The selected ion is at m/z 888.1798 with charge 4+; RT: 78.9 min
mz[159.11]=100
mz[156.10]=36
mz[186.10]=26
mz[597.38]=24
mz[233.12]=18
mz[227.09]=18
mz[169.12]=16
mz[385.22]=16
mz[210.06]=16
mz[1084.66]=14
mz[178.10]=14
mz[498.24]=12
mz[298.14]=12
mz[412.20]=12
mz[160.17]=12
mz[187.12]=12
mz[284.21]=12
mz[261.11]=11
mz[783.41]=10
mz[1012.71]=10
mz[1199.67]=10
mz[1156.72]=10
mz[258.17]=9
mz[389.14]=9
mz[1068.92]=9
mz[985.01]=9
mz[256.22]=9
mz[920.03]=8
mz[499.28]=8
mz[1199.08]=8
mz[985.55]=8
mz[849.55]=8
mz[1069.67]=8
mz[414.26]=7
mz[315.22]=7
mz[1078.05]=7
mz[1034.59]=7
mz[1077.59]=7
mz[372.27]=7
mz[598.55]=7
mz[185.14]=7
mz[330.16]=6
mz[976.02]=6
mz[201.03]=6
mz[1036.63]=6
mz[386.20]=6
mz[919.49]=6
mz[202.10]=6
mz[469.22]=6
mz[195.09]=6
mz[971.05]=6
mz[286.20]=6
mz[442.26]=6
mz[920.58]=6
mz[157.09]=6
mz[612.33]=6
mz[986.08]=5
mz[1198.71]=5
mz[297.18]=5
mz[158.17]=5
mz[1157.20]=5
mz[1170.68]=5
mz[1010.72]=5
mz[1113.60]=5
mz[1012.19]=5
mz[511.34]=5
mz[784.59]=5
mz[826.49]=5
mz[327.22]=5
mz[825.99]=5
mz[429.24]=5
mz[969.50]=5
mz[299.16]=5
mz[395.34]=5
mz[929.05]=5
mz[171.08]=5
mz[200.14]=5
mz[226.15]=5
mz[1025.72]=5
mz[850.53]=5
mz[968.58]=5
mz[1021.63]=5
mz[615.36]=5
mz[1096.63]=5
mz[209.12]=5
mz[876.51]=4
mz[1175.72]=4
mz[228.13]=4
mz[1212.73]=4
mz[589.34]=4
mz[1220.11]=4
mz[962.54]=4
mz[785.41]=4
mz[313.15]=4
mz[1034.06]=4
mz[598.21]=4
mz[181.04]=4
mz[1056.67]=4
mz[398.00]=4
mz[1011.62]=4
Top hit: GQWPWQVSINHHGTHVC(+57.02)GGSLVSNQWVLSAAH
Match confidence: near certain
Modifications: carbamidomethylation on C17; Calculated mass: 3548.6909 Da; Mass error: -0.2 ppm; Matched intensity: 35%; Peptide ends: one end was not made by the enzyme
Identified fragments:
  156.10 y1
  159.11 imm(W)
  169.12 b2-NH3
  186.10 b2
  209.12 y2-H2O
  227.09 y2
  298.14 y3
  372.27 b3
  385.22 y4
  469.22 b4
  498.24 y5
  597.38 y6
  598.21 y6 isotope
  783.41 y7 or b6
  969.50 b8
  1113.60 b20++

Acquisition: For digestion, trypsin was used. Fragmentation was carried out by HCD. Low-resolution MS/MS; allow 0.5 m/z on fragment masses.